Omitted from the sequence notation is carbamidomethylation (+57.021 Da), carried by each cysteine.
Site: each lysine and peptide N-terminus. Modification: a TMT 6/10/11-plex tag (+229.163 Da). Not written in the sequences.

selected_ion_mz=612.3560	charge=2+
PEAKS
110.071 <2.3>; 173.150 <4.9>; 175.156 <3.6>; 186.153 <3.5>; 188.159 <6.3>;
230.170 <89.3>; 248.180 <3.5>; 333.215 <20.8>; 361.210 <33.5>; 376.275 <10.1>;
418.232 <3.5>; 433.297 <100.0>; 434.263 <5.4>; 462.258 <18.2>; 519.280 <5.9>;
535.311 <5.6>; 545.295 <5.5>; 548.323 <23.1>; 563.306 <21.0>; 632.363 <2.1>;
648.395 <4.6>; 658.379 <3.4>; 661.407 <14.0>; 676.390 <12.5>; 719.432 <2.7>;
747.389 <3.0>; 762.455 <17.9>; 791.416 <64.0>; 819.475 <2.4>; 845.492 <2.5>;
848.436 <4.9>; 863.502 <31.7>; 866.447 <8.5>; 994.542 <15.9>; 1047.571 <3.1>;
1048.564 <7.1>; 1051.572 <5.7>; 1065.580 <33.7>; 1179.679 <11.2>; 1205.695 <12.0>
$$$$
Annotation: y1+ +K (376.275); y2+ +G (433.297); y3+ +D (548.323); y4+ +L (661.407); y5+ +T (762.455); y6+ +T (863.502); b1+ +M (361.210); b2+ +T (462.258); b3+ +T (563.306); b4+ +L (676.390); b5+ +D (791.416); b6+ +G (848.436); y6-H2O+ (845.492); b3-H2O+ (545.295); b4-H2O+ (658.379); a1+ (333.215); a2+ (434.263); a3+ (535.311); a4+ (648.395); tag ion (230.170)
Assignment: MTTLDGK, 0.99
Precursor mass error: -1.8 ppm
Matched intensity: 78%
Backbone bonds with an ion: 6 of 6
Precursor neutral mass: 1222.697 Da

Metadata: Taxon: Staphylococcus aureus. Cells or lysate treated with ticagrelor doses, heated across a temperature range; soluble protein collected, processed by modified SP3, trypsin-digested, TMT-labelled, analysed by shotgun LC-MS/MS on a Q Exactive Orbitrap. Recorded for this sample: tmt mix: ticagrelor doses and temperatures (2D thermal proteome profiling). Enzymatic digestion was performed using trypsin. Instrument of acquisition: Q Exactive.